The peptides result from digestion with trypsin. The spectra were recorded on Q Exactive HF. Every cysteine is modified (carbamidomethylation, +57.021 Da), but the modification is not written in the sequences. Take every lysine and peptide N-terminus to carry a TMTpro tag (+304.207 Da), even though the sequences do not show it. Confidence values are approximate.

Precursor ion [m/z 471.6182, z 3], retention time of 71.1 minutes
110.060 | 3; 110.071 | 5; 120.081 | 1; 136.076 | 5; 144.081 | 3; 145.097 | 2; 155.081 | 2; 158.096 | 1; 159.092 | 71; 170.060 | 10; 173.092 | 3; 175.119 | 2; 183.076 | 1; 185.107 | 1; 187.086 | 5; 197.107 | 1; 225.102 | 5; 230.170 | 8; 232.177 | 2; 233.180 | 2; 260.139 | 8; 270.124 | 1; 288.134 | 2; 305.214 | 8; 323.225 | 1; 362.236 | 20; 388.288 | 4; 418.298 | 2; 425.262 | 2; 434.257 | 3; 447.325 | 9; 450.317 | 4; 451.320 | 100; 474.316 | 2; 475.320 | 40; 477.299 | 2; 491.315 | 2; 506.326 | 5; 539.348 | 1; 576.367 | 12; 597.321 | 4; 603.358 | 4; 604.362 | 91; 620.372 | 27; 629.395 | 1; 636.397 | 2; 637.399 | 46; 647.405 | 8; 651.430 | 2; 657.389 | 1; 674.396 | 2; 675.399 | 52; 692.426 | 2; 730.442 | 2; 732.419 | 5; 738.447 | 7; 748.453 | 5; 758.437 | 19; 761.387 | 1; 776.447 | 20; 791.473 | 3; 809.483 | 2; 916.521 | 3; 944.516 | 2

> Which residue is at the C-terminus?
That is lysine (K).

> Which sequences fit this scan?
GLEATWK
Chance of being right: 99%
Could also be: none in contention

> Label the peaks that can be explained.
y1: 451.320
y2: 637.399
y3: 738.447
y4: 809.483
b1: 362.236
b2: 475.320
b3: 604.362
b4: 675.399
b5: 776.447
y2-NH3: 620.372
y4-H2O: 791.473
b4-H2O: 657.389
b5-H2O: 758.437
b6-H2O: 944.516
a2: 447.325
a3: 576.367
a4: 647.405
a5: 748.453
internal AT-CO: 145.097
internal AT-H2O: 155.081
internal AT: 173.092
internal TW-CO: 260.139
internal TW-H2O: 270.124
internal TW: 288.134
imm W: 159.092
tag ion: 305.214

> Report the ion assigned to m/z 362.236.
m/z: 362.236 | Ion: b1 | Description: the first residue (G), charge 1+